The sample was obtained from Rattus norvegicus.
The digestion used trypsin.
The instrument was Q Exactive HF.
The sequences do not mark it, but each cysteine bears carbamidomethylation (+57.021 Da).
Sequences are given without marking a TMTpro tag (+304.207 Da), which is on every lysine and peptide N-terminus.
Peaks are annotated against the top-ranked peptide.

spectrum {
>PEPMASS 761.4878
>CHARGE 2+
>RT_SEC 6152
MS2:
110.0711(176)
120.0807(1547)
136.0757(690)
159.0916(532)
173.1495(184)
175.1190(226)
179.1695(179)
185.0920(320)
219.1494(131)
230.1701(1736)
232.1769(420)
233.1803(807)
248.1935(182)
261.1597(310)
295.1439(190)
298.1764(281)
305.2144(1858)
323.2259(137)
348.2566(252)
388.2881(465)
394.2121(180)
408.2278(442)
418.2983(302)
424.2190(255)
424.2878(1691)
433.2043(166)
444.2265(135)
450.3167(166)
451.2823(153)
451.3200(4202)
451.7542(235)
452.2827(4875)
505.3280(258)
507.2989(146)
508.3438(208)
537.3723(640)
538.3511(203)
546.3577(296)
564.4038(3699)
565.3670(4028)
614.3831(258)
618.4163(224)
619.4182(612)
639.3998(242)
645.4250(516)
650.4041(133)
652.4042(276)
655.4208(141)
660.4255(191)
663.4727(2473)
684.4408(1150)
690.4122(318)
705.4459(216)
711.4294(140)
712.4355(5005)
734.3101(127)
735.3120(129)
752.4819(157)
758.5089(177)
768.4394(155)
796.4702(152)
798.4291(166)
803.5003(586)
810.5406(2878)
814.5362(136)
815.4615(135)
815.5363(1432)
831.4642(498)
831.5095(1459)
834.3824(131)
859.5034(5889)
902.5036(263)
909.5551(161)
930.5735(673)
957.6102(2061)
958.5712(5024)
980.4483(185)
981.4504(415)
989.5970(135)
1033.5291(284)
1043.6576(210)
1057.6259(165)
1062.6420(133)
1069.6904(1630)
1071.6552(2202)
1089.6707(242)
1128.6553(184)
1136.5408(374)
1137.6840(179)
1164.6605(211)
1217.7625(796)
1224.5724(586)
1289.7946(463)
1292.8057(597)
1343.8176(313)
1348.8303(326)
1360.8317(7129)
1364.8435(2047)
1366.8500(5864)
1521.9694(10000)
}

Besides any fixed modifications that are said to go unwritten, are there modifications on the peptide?
None to report.

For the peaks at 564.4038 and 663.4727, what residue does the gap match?
Difference 99.0689, in line with valine (V) (residue mass 99.0684).

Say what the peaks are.
451.3200 [y1 +K], 564.4038 [y2 +L], 663.4727 [y3 +V], 810.5406 [y4 +F], 957.6102 [y5 +F], 452.2827 [b1 +F], 565.3670 [b2 +L], 712.4355 [b3 +F], 859.5034 [b4 +F], 958.5712 [b5 +V], 1071.6552 [b6 +L], 424.2878 [a1], 537.3723 [a2], 684.4408 [a3], 831.5095 [a4], 930.5735 [a5], 1043.6576 [a6], 752.4819 [parent-H2O++], 1521.9694 [parent], 261.1597 [internal-LF], 295.1439 [internal-FF], 394.2121 [internal-FFV], 408.2278 [internal-LFF], 507.2989 [internal-LFFV], 120.0807 [imm. F], 305.2144 [tag ion]

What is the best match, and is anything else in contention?
FLFFVLK
Assignment confidence: very strong, 99%
Runners-up: n/a

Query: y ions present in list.
y1, y2, y3, y4 and y5.

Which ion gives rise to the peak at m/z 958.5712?
m/z 958.5712, ion b5, the first 5 residues (FLFFV), charge 1+.

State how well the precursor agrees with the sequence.
Calculation gives m/z 761.4881, hence an error of -0.4 ppm.

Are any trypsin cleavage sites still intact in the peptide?
None present.